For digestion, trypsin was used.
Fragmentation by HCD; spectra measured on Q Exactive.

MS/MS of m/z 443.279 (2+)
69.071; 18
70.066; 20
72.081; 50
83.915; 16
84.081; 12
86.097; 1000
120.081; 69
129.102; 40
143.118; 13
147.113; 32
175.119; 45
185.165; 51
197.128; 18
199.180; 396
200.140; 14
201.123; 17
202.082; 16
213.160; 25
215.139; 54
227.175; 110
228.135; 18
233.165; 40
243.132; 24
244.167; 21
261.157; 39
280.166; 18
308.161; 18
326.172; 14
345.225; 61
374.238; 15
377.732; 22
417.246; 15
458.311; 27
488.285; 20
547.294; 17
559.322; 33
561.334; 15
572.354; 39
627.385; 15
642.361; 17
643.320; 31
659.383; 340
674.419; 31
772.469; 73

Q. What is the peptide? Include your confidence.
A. ILSNLGLR
Estimated confidence: 99%

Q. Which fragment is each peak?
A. 86.097 (imm(L/I)) | 175.119 (y1) | 199.180 (a2) | 200.140 (int NL-CO) | 201.123 (int LS) | 202.082 (int SN) | 227.175 (b2) | 228.135 (int NL) | 345.225 (y3) | 377.732 (y7-H2O++) | 458.311 (y4) | 572.354 (y5) | 642.361 (y6-NH3) | 659.383 (y6) | 772.469 (y7)

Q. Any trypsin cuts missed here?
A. Zero missed sites.

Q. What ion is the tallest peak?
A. The peak at m/z 86.097 comes from imm(L/I), that is, the immonium ion of leucine or isoleucine.

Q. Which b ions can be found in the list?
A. b2.